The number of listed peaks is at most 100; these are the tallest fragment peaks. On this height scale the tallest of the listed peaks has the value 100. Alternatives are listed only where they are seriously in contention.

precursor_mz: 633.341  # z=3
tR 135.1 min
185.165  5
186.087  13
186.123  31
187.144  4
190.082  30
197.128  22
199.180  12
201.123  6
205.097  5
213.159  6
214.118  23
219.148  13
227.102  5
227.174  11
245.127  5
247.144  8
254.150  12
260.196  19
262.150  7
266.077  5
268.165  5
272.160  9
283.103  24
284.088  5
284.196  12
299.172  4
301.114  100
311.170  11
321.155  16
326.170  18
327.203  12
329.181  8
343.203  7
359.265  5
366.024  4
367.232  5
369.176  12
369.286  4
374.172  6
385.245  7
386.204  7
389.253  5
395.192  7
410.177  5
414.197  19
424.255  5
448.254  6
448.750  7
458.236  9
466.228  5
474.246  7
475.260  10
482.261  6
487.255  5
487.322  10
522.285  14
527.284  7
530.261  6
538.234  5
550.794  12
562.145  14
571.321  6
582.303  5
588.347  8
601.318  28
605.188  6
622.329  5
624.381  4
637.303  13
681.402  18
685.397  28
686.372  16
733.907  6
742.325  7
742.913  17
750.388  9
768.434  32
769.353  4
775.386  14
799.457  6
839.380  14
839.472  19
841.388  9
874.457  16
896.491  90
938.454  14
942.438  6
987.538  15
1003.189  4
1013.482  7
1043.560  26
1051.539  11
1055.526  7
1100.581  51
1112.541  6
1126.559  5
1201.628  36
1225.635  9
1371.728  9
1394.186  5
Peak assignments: 185.17 int(VL-CO) | 186.09 int(GQ) | 199.18 int(IL-CO) | 205.10 int(GF) | 213.16 int(VL) | 227.17 int(IL) | 254.15 int(GLT-H2O) | 260.20 y_2 | 272.16 int(GLT) | 283.10 b_3-H2O | 284.09 b_3-NH3 | 284.20 int(ILG) | 299.17 int(GQI) | 301.11 b_3 | 329.18 int(GLTG) | 359.27 y_3 | 385.25 int(LGLT) | 386.20 a_4 | 410.18 int(SGHQ) | 414.20 b_4 | 448.75 y_9++ | 487.32 y_4 | 522.29 y_10++ | 527.28 b_5 | 550.79 y_11++ | 601.32 y_12++ | 624.38 y_5 | 681.40 y_6 | 686.37 y_14++ | 733.91 y_15-H2O++ | 742.91 y_15++ | 768.43 y_7 | 799.46 y_16++ | 839.47 y_8 | 896.49 y_9 | 1043.56 y_10 | 1100.58 y_11 | 1201.63 y_12 | 1371.73 y_14
Proposed sequence: DGQILGLTGFGASGHQVLK
ID confidence: 99%
Monoisotopic mass: 1897.0058 Da
Source protein: Alcohol dehydrogenase, zinc-containing (CT1275, Q8KCY2)
Residues: 166-184
Precursor neutral mass: 1897.001 Da

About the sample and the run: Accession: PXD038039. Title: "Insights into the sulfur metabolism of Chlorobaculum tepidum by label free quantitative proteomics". The sample was sourced from Chlorobaculum tepidum TLS. Recorded for this sample: material: whole cell lysate; time: 40 hours post incubation. The digestion used trypsin. These are HCD spectra.